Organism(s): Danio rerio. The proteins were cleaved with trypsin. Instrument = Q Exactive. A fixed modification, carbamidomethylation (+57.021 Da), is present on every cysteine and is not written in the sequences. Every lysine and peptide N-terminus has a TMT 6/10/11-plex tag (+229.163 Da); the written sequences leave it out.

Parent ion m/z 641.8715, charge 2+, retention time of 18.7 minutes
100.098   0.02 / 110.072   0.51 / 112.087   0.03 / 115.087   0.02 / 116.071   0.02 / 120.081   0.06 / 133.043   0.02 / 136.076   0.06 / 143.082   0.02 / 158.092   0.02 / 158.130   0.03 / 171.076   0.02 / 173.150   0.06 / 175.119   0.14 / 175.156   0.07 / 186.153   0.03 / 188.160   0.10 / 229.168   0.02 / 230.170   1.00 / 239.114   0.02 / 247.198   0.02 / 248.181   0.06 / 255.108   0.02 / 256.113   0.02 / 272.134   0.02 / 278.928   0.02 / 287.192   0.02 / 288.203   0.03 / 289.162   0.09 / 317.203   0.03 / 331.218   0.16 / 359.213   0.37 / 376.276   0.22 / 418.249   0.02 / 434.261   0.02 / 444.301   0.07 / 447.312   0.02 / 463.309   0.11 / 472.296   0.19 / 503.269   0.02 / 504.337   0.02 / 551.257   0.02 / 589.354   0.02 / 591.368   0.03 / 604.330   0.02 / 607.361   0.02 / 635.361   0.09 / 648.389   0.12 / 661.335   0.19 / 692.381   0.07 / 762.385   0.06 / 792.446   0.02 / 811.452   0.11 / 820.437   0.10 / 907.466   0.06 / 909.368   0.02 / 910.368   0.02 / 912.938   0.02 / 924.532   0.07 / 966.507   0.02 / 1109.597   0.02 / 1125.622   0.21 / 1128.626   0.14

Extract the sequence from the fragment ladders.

With a charge of 2+, the precursor at m/z 641.8715 amounts to 1281.728 Da as a neutral molecule.

We read the y series from the C-terminus, starting from water plus a proton (19.018):
y1 376.276: +357.258 = K(+229.16)
y2 463.309: +87.033 = S
y3 591.368: +128.059 = Q
y4 648.389: +57.021 = G
y5 811.452: +163.063 = Y
y6 924.532: +113.080 = L/I
From the end of the y ladder to the whole peptide (MH+): 358.20 = E with the terminal +229.16

b ladder, read from the N-terminal end, beginning with a proton (1.007):
b1 359.213: +358.206 = E with the terminal +229.16
b2 472.296: +113.083 = L/I
b3 635.361: +163.065 = Y
b4 692.381: +57.020 = G
b5 820.437: +128.056 = Q
b6 907.466: +87.029 = S
Difference between MH+ less water and the last b ion: 357.26 = K(+229.16)

Peptide: ELYGQSK | calculated mass: 1281.733 Da. Caveat: nothing in these steps tells L from I.

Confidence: firm, 99%
Fragment ions: y1+ at 376.276, y2+ at 463.309, y3+ at 591.368, y4+ at 648.389, y5+ at 811.452, y6+ at 924.532, b1+ at 359.213, b2+ at 472.296, b3+ at 635.361, b4+ at 692.381, b5+ at 820.437, b6+ at 907.466, a1+ at 331.218, a2+ at 444.301, a3+ at 607.361, a5+ at 792.446, Imm-Y at 136.076, tag ion at 230.170